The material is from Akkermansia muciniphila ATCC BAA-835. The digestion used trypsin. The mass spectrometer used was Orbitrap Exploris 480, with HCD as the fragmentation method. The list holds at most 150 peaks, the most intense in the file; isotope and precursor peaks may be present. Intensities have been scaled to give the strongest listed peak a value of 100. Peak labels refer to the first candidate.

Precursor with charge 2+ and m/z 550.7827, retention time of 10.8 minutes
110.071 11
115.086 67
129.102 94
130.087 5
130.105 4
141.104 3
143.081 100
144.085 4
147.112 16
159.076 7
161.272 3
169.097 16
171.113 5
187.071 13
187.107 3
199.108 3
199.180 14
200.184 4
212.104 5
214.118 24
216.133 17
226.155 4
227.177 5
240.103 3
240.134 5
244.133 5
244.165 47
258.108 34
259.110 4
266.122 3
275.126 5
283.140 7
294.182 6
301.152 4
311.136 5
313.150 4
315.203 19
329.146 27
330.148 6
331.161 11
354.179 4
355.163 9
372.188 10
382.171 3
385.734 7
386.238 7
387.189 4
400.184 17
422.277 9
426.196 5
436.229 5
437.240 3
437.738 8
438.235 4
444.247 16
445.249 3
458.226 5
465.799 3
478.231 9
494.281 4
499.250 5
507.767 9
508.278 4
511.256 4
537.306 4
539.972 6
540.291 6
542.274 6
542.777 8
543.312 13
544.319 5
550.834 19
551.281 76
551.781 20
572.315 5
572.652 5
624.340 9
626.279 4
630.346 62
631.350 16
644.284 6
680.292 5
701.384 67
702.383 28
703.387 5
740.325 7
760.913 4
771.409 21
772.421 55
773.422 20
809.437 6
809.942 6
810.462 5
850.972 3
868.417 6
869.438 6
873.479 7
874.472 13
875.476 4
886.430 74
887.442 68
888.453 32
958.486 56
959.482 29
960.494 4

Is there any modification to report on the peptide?
None.

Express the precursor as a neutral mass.
1099.551 Da, from (m/z − 1.00728) × 2.

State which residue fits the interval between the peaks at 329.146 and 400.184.
The step is 71.038; alanine (A) has residue mass 71.037 and matches it.

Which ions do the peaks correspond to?
143.08 [b2], 129.10 [y1-H2O], 701.38 [y7], 115.09 [a2], 630.35 [y6], 958.49 [y10], 772.42 [y8], 244.17 [y2], 258.11 [internal AAD], 959.48 [y10+i], 702.38 [y7+i], 329.15 [b4], 214.12 [b3], 773.42 [y8+i], 315.20 [y3], 400.18 [b5], 631.35 [y6+i], 147.11 [y1], 444.25 [y4], 169.10 [internal AP], 543.31 [y5], 187.07 [internal AD], 372.19 [a5], 542.78 [p-NH3^2+i], 159.08 [internal AS], 869.44 [y9-H2O], 542.27 [p-NH3^2], 330.15 [b4+i], 703.39 [y7+2i], 311.14 [b4-H2O], 130.09 [y1-NH3], 544.32 [y5+i], 144.09 [b2+i], 226.16 [y2-H2O], 960.49 [y10+2i], 301.15 [a4], 259.11 [internal AAD+i], 130.11 [y1-H2O+i], 387.19 [internal ASVE], 187.11 [internal SV], 141.10 [internal AP-CO], 382.17 [b5-H2O], 445.25 [y4+i]

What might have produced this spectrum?
AAADAASVEAPK
Probability correct: 99%

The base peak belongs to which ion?
m/z: 143.081 | Ion: b2 | Description: the first 2 residues (AA), charge 1+

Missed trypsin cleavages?
Zero.